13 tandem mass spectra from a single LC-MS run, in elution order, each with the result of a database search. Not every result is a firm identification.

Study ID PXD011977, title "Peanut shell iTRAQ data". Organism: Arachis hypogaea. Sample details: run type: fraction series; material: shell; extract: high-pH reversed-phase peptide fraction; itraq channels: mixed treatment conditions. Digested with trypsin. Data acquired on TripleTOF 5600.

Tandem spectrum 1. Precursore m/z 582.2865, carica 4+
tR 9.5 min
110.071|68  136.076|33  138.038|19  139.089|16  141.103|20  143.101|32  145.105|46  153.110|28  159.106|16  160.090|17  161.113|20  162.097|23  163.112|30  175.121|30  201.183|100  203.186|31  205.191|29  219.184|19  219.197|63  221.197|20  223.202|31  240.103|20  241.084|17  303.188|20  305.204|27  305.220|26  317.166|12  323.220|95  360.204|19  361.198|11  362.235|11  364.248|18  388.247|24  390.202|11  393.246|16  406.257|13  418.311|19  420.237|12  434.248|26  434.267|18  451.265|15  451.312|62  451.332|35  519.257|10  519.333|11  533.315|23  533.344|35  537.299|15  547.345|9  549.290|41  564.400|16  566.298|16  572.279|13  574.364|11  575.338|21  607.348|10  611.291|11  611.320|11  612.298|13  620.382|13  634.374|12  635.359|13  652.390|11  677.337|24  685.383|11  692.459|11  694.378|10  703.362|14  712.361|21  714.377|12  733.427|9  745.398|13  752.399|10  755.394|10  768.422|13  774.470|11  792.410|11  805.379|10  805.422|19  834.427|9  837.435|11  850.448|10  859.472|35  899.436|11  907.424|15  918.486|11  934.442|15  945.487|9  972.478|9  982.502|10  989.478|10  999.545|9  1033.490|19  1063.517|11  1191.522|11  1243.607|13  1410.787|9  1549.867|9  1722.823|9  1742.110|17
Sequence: no confident match
Precursor neutral mass: 2325.117 Da

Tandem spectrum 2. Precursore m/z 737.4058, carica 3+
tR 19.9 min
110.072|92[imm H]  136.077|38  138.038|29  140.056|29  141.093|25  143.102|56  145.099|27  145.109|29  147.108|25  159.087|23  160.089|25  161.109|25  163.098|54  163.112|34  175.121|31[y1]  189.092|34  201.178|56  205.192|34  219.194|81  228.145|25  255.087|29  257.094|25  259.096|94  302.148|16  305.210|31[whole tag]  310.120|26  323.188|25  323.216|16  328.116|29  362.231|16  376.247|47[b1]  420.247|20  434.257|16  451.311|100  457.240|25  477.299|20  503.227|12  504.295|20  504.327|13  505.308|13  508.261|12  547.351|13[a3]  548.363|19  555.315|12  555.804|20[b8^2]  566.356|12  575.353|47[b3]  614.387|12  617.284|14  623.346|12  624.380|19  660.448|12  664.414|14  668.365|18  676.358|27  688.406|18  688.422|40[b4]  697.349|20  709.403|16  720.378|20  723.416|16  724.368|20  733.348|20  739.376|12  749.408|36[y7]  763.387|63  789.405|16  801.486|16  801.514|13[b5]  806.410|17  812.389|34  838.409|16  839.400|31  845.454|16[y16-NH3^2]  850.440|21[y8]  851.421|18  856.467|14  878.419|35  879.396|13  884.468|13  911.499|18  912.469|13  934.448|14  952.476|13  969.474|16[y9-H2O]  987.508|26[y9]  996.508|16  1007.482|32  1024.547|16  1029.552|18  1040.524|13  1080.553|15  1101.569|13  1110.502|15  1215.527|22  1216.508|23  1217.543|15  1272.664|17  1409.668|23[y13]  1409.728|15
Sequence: [iTRAQ8plex]-AQALIHGDLHTGSVMVTR (confident)
Modified residues: an iTRAQ 8-plex tag on the N-terminus | Monoisotopic mass: 2209.1944 Da | Precursor neutral mass: 2209.196 Da

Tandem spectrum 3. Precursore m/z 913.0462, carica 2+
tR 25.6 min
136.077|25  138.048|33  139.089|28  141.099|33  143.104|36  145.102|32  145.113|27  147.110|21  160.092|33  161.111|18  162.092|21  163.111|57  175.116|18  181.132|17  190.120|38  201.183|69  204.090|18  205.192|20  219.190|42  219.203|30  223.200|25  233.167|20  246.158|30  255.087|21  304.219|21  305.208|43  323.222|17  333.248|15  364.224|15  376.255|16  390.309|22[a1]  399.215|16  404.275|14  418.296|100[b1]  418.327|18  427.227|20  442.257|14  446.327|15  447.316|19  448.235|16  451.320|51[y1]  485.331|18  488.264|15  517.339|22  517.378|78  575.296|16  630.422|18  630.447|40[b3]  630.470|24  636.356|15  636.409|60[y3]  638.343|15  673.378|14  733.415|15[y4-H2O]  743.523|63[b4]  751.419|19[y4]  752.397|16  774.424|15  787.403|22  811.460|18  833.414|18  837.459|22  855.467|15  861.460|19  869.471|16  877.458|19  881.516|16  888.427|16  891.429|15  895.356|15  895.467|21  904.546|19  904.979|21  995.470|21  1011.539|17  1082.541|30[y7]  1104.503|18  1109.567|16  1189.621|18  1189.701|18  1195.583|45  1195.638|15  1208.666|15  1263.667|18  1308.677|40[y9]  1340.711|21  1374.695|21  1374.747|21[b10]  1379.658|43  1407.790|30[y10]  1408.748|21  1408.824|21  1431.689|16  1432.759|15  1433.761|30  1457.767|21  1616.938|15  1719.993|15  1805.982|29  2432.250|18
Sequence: [iTRAQ8plex]-IVLLSEDDGQK[iTRAQ8plex] (likely)
Precursor neutral mass: 1824.078 Da

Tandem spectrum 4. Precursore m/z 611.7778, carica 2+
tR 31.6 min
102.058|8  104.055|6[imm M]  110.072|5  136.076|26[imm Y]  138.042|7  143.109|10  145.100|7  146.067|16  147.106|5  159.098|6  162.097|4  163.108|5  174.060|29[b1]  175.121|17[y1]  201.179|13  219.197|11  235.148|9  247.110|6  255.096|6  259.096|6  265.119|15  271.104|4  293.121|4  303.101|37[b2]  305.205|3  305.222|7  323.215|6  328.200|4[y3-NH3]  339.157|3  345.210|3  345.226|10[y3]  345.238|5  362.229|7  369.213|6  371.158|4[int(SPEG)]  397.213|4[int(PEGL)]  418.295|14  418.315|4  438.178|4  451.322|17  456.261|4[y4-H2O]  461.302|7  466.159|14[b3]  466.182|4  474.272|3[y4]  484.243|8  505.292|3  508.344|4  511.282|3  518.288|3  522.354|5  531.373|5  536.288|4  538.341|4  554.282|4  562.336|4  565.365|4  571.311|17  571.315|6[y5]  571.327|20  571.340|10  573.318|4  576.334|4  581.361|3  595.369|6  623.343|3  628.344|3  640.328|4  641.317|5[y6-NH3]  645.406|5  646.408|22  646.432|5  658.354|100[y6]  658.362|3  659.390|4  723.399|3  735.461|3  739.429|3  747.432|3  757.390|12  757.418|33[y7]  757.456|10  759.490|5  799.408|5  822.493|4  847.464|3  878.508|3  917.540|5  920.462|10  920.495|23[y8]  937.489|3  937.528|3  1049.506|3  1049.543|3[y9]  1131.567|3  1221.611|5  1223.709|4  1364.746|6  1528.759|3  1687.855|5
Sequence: [Acetyl]-MEYVSPEGLR (confident)
Modified residues: acetylation on the N-terminus | Monoisotopic mass: 1221.5700 Da | Precursor neutral mass: 1221.541 Da

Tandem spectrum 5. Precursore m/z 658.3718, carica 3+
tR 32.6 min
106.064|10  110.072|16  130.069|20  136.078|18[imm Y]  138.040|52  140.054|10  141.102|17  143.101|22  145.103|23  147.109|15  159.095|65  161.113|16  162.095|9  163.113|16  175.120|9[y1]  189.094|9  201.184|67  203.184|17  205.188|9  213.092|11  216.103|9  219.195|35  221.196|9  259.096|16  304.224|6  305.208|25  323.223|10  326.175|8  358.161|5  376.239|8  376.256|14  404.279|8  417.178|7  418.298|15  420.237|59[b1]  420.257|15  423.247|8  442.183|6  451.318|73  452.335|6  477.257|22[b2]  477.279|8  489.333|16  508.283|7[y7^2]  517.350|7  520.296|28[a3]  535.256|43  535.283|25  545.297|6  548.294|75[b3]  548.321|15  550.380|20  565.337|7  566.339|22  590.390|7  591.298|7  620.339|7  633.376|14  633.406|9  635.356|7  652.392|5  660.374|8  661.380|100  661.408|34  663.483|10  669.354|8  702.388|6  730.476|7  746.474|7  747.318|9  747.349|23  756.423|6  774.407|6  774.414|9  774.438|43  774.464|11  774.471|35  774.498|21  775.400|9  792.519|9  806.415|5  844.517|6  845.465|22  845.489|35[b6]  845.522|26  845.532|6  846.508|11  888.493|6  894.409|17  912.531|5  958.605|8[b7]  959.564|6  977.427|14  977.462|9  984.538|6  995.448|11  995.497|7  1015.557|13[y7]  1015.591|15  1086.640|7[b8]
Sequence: [iTRAQ8plex]-DGAVVVLQFVRFYR (confident)
Modified residues: an iTRAQ 8-plex tag on the N-terminus | Monoisotopic mass: 1972.1201 Da | Precursor neutral mass: 1972.094 Da

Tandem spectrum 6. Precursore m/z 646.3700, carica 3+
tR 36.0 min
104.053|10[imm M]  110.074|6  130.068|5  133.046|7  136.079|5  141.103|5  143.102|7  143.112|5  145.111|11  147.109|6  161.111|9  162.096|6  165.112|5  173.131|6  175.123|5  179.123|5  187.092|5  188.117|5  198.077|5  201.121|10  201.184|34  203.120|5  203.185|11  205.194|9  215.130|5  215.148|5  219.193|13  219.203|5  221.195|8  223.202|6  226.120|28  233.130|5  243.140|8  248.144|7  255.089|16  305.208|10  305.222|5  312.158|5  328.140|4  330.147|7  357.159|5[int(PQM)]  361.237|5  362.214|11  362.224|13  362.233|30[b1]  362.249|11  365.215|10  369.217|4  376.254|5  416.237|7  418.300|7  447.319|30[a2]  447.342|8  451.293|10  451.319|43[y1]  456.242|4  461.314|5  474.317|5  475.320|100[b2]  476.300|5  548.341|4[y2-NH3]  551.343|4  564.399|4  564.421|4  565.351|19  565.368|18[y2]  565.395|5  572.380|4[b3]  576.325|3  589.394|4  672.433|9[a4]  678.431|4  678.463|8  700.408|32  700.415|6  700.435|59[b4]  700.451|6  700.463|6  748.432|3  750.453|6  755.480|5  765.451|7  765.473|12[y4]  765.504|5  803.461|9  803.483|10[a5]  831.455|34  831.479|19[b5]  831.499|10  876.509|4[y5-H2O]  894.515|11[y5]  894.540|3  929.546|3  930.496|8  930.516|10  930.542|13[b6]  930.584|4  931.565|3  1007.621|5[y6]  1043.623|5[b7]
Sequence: [iTRAQ8plex]-GLPQMVIESINK[iTRAQ8plex] (confident)
Modified residues: an iTRAQ 8-plex tag on the N-terminus and an iTRAQ 8-plex tag on K12 | Monoisotopic mass: 1936.1277 Da | Precursor neutral mass: 1936.088 Da

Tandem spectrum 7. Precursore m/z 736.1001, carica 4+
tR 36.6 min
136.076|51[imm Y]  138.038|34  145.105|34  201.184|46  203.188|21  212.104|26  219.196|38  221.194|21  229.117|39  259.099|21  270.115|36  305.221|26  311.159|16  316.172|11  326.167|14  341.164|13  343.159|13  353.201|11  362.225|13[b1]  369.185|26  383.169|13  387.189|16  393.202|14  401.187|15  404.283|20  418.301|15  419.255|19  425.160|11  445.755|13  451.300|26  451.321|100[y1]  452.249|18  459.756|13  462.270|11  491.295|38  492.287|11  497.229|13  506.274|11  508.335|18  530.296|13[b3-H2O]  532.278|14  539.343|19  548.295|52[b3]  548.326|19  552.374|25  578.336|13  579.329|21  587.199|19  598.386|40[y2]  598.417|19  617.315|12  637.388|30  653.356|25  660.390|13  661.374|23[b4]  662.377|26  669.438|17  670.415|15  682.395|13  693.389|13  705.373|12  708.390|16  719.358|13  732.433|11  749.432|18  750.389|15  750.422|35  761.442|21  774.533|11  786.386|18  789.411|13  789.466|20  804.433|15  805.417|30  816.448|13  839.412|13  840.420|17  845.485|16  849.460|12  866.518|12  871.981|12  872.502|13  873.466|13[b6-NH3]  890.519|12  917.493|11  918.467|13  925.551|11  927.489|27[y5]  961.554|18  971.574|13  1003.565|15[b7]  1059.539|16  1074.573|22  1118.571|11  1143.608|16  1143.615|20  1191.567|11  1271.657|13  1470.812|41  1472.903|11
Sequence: [iTRAQ8plex]-GEGLQTIDMNQDNYMEEAFK[iTRAQ8plex] (probable)
Modified residues: an iTRAQ 8-plex tag on the N-terminus and an iTRAQ 8-plex tag on K20 | Monoisotopic mass: 2940.4095 Da | Precursor neutral mass: 2940.371 Da

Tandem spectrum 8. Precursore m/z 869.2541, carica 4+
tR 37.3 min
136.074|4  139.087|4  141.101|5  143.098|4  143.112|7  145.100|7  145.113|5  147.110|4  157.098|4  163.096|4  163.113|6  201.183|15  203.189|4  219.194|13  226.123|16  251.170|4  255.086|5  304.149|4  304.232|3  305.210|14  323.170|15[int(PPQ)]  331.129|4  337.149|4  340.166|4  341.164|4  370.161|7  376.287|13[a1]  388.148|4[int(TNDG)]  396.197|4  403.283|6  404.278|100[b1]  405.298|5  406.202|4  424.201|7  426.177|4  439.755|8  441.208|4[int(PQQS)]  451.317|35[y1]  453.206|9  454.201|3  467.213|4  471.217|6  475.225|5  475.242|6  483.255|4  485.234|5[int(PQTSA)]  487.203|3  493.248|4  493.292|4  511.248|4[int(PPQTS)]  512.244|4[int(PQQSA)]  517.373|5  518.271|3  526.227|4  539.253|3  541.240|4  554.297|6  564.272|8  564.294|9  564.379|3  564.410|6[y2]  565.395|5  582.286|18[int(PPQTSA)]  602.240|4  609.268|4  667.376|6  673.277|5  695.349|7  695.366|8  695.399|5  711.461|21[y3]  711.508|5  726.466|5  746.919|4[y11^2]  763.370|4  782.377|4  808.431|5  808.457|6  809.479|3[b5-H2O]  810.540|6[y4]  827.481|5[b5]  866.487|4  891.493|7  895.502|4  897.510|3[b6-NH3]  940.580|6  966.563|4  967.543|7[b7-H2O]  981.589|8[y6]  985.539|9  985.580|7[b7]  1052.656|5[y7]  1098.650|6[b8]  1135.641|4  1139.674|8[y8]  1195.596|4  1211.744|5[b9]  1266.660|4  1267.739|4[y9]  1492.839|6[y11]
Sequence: [iTRAQ8plex]-VPPQTSAIITNDGVGINPQQSAGNVFLK[iTRAQ8plex] (confident)
Modified residues: an iTRAQ 8-plex tag on the N-terminus and an iTRAQ 8-plex tag on K28 | Monoisotopic mass: 3472.9139 Da | Precursor neutral mass: 3472.987 Da

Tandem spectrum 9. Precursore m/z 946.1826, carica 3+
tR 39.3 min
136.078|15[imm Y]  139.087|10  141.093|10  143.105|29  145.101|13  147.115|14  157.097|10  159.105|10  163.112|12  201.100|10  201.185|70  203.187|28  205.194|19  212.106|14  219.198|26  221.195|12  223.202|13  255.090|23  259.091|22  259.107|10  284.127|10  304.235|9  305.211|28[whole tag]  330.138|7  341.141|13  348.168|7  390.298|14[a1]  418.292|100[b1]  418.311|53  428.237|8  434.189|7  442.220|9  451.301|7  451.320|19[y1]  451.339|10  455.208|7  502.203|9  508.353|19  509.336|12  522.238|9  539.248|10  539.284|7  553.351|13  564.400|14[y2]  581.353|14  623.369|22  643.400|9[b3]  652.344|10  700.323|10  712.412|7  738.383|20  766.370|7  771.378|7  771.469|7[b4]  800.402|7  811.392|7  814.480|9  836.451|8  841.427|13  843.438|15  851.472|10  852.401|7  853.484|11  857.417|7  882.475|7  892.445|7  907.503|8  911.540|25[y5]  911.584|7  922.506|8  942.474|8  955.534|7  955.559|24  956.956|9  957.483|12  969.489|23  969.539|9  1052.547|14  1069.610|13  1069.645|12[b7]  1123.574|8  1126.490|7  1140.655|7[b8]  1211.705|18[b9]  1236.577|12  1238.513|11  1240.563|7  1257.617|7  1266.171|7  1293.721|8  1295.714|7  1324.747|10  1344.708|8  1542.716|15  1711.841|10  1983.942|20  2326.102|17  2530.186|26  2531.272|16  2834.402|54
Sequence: [iTRAQ8plex]-LPQQGQIAALPNEFNPSYLK[iTRAQ8plex] (probable)
Modified residues: an iTRAQ 8-plex tag on the N-terminus and an iTRAQ 8-plex tag on K20 | Monoisotopic mass: 2835.5744 Da | Precursor neutral mass: 2835.526 Da

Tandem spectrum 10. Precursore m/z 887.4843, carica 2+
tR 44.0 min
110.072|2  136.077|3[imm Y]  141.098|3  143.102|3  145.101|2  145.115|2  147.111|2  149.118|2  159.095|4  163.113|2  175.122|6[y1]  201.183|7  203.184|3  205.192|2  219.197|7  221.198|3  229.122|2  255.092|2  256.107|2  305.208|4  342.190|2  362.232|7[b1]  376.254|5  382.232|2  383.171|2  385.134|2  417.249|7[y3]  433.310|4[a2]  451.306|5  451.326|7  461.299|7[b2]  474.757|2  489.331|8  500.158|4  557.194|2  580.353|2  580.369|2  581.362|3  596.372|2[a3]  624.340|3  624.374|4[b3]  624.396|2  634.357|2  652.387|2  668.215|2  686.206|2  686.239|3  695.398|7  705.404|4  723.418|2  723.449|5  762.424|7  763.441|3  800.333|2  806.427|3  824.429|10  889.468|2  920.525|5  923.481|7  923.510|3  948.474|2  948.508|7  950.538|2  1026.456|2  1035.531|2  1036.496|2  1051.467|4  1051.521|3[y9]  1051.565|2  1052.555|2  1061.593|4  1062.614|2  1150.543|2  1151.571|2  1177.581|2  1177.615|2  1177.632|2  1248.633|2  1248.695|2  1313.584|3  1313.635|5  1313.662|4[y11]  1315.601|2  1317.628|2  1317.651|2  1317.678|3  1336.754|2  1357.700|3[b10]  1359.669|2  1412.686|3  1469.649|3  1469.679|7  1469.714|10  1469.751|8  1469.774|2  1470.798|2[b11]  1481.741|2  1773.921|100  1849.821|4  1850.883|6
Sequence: [iTRAQ8plex]-GVYVM[Oxidation]MSGLVLER (unlikely); or [iTRAQ8plex]-GVYVMM[Oxidation]SGLVLER (unlikely)
These differ only in where the modification sits.
Precursor neutral mass: 1772.954 Da

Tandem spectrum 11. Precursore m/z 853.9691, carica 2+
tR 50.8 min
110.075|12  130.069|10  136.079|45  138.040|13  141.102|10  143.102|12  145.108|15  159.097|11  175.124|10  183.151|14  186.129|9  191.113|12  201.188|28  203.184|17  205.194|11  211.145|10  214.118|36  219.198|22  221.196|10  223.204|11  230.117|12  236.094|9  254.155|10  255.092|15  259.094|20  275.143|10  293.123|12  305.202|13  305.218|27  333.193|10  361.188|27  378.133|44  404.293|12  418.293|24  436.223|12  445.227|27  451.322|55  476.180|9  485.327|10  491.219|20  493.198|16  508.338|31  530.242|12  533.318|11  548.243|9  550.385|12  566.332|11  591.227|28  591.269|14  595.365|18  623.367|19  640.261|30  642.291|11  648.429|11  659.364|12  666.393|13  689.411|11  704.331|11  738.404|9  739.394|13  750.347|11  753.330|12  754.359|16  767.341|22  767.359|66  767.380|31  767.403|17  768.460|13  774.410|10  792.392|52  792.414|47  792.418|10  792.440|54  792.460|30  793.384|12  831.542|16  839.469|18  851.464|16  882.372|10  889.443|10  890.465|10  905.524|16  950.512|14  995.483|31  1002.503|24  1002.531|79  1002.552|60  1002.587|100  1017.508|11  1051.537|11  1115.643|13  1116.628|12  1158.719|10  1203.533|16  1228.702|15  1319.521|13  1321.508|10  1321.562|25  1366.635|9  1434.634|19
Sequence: unidentified
Precursor neutral mass: 1705.924 Da

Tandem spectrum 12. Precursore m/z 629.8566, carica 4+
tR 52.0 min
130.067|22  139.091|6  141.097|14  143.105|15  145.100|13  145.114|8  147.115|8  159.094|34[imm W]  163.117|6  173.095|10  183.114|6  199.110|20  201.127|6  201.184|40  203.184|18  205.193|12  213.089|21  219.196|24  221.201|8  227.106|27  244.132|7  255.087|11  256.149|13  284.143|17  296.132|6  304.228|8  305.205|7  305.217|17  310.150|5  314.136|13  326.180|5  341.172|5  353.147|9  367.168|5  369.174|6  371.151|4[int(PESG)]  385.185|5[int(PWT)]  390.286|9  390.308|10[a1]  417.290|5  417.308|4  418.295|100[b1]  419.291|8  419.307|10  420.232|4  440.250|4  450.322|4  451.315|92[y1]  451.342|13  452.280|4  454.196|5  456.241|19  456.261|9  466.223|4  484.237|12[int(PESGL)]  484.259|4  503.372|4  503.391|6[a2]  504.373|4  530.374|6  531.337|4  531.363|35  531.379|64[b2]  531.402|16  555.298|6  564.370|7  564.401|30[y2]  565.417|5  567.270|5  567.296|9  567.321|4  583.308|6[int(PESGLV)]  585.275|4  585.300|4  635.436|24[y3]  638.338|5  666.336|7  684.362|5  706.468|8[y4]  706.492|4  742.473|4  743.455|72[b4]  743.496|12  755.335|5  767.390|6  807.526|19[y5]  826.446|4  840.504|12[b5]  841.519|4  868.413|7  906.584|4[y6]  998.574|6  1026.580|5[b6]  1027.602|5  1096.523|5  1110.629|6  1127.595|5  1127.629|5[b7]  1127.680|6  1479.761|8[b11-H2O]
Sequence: [iTRAQ8plex]-LLPDPWTPESGLVTAALK[iTRAQ8plex] (confident)
Modified residues: an iTRAQ 8-plex tag on the N-terminus and an iTRAQ 8-plex tag on K18 | Monoisotopic mass: 2515.4511 Da | Precursor neutral mass: 2515.397 Da

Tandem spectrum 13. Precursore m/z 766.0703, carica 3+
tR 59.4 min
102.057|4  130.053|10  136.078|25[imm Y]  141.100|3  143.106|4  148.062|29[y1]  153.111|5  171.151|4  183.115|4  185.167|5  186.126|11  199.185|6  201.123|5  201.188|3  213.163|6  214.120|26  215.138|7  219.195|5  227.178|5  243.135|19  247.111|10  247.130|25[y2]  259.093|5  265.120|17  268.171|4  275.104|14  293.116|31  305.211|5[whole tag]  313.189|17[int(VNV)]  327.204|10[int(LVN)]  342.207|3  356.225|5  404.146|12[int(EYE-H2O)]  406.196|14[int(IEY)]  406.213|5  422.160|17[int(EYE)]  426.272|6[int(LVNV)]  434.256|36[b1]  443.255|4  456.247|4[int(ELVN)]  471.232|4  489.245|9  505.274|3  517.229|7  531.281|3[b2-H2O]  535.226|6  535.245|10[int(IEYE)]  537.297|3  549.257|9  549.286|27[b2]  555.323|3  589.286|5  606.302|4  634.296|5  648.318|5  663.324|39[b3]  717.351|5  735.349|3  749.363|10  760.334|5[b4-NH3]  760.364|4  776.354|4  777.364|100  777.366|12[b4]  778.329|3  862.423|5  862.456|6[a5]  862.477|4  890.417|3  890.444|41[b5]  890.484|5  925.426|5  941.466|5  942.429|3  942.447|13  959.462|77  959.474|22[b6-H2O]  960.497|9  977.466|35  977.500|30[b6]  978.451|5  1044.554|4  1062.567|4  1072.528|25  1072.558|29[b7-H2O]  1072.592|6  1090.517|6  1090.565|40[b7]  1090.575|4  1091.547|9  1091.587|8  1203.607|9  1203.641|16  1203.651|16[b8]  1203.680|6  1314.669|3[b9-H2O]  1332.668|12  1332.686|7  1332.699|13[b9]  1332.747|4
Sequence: [iTRAQ8plex]-EDNNLSLIEYELVNVVE (confident)
Modified residues: an iTRAQ 8-plex tag on the N-terminus | Monoisotopic mass: 2295.1789 Da | Precursor neutral mass: 2295.189 Da